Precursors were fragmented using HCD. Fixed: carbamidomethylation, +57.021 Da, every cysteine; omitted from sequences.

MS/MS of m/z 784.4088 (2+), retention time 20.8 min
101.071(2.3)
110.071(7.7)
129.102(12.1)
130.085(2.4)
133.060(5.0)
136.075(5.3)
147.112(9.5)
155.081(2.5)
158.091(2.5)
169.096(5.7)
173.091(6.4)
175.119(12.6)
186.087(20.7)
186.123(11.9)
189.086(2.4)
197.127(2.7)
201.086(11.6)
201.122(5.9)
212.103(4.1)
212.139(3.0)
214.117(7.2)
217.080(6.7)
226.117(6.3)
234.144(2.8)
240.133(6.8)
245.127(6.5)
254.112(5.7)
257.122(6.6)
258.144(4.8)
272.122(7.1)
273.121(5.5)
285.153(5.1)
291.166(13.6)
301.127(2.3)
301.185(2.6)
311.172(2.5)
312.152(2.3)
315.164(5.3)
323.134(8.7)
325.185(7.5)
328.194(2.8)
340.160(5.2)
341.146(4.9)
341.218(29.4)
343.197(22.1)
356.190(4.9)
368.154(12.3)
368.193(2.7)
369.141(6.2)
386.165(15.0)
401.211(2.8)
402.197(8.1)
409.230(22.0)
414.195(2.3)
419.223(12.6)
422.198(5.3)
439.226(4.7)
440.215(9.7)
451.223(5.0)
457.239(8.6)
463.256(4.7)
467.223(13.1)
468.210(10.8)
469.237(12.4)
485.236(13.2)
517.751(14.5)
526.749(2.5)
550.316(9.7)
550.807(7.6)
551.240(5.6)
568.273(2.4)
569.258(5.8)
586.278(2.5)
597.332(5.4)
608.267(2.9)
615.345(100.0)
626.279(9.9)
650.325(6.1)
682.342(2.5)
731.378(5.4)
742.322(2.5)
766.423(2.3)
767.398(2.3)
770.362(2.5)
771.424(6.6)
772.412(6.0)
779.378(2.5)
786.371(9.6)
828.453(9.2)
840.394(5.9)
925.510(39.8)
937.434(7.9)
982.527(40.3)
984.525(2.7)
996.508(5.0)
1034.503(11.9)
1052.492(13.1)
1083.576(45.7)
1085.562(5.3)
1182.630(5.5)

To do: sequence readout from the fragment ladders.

The precursor at m/z 784.4088 with charge 2+ has a neutral mass of 1566.803 Da.

Stepping through the y ions from the C-terminus, beginning from water plus a proton (19.018):
y1 147.112: +128.094 = K
y2 234.144: +87.032 = S
y3 291.166: +57.022 = G
y4 419.223: +128.057 = Q
y6 615.345: +196.122 = a gap consistent with P + V
y8 771.424: +156.079 = a gap consistent with G + V
y9 828.453: +57.029 = G
y10 925.510: +97.057 = P
y11 982.527: +57.017 = G
y12 1083.576: +101.049 = T
y13 1182.630: +99.054 = V
How far from the last y ion to MH+? 385.18 = an unread stretch

We read the b series from the N-terminus, starting from a proton (1.007):
b2 201.086: +200.079 = a gap consistent with A + E
b3 272.122: +71.036 = A
b4 386.165: +114.043 = N
b5 485.236: +99.071 = V
b6 586.278: +101.042 = T

Sequence with mass gaps: (200.079 Da)ANVTGPG(156.079 Da)(196.122 Da)QGSK.

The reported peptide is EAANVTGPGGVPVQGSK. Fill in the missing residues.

200.079 = EA (calculated 200.080)
156.079 = GV (calculated 156.090)
196.122 = PV (calculated 196.121)
The peptide's calculated mass is 1566.800 Da.

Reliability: confident, 99%
Peak identities: y1+ at 147.112, y2+ at 234.144, y3+ at 291.166, y4+ at 419.223, y6+ at 615.345, y8+ at 771.424, y9+ at 828.453, y10+ at 925.510, y10++ at 463.256, y11+ at 982.527, y12+ at 1083.576, y13+ at 1182.630, b2+ at 201.086, b3+ at 272.122, b4+ at 386.165, b5+ at 485.236, b6+ at 586.278, y1-H2O+ at 129.102, y1-NH3+ at 130.085, y4-H2O+ at 401.211, y4-NH3+ at 402.197, y6-H2O+ at 597.332, b3-H2O+ at 254.112, b4-H2O+ at 368.154, b4-NH3+ at 369.141, b5-H2O+ at 467.223, b5-NH3+ at 468.210, b6-H2O+ at 568.273, b6-NH3+ at 569.258, b7-NH3+ at 626.279, a2+ at 173.091, a5+ at 457.239, internal-GP at 155.081, internal-AN-CO at 158.091, internal-AN at 186.087, internal-NV-CO at 186.123, internal-VP at 197.127, internal-VT at 201.122, internal-GPG at 212.103, internal-NV at 214.117, internal-VTG-H2O at 240.133, internal-AAN at 257.122, internal-VTG at 258.144, internal-ANV at 285.153, internal-PGGV at 311.172, internal-NVT at 315.164, internal-PVQ at 325.185, internal-AANV at 356.190, internal-PVQGS at 469.237, imm. Q at 101.071